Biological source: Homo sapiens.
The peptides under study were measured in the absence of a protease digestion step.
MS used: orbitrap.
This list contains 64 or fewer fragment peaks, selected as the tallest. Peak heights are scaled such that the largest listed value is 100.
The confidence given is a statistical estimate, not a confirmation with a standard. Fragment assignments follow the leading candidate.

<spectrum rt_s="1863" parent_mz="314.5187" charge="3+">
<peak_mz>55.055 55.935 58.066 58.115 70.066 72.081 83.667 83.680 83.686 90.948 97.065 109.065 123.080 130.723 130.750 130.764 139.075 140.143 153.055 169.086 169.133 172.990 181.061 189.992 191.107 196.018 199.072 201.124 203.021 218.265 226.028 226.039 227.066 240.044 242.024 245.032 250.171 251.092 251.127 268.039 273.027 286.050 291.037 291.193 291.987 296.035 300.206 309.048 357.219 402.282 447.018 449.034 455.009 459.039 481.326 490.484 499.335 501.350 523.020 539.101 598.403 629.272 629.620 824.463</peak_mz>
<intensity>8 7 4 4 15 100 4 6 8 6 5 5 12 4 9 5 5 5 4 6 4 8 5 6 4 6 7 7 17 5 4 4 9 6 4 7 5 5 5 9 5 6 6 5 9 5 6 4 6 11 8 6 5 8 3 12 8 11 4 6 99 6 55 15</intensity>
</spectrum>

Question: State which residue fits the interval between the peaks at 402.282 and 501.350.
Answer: Gap 99.068: valine (V), residue mass 99.068.

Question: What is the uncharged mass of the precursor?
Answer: Taking the proton mass 1.00728 off the m/z and then multiplying by 3 gives 940.534 Da.

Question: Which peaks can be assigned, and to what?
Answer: 402.28 [y3 +RKV] | 501.35 [y4 +V] | 598.40 [y5 +P] | 357.22 [y6^2+ +D] | 824.46 [b7] | 291.19 [y5-17^2+] | 201.12 [a2] | 481.33 [internal PVRK] | 70.07 [immonium P] | 72.08 [immonium V]

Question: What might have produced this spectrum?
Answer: VEDPVRKV
Confidence: near certain

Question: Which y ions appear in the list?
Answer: y3, y4, y5 and y6.

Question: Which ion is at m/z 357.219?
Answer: m/z 357.219 is labelled y6^2+, which refers to the last 6 residues (DPVRKV), charge 2+.

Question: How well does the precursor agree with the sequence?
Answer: m/z (calc) = 314.5187; error = +0.1 ppm.